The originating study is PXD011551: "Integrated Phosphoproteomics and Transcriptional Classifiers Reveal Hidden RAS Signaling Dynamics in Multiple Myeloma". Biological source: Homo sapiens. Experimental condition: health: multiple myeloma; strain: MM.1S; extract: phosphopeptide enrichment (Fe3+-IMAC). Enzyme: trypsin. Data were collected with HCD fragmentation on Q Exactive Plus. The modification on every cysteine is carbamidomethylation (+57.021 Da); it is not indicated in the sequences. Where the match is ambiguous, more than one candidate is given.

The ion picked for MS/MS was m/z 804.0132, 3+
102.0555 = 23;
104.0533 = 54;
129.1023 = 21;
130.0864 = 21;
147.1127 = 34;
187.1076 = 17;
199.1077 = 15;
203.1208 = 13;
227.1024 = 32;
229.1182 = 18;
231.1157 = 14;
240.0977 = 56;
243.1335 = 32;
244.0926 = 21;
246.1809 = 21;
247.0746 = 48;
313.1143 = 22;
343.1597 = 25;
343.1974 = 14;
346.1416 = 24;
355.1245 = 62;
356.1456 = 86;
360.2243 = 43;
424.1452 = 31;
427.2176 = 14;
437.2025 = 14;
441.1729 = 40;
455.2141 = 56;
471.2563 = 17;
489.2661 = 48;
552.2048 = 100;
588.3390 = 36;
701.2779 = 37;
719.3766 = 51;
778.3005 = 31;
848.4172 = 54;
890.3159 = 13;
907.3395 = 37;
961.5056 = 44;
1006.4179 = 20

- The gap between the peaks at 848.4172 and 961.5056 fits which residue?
  The gap comes to 113.0884. The residue that fits is leucine or isoleucine (L/I), residue mass 113.0841.

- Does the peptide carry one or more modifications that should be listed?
  Yes, this peptide has cyclisation to pyroglutamate on the N-terminus and phosphorylation on S4.

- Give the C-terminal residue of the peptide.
  Lysine, K.

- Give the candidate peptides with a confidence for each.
  [Gln->pyro-Glu]-QQDS[Phospho]QPEEVMDVLEMVENVK (secure)

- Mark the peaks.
  102.0555	imm. E
104.0533	imm. M
129.1023	y1-H2O
130.0864	y1-NH3
147.1127	y1
199.1077	int(PE-CO)
203.1208	int(VM-CO)
227.1024	int(PE)
229.1182	int(EV)
231.1157	int(VM)
240.0977	b2
243.1335	int(LE)
244.0926	int(QD)
246.1809	y2
247.0746	int(MD)
343.1597	int(VEN)
343.1974	y3-NH3
346.1416	int(VMD)
355.1245	b3
356.1456	int(PEE)
360.2243	y3
424.1452	b4-H3PO4
455.2141	int(PEEV)
471.2563	y4-H2O
489.2661	y4
552.2048	b5-H3PO4
588.3390	y5
701.2779	int(PEEVMD)
719.3766	y6
778.3005	b7-H3PO4
848.4172	y7
907.3395	b8-H3PO4
961.5056	y8
1006.4179	b9-H3PO4

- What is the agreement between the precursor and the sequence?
  Theoretical m/z 804.0112; mass error +2.5 ppm.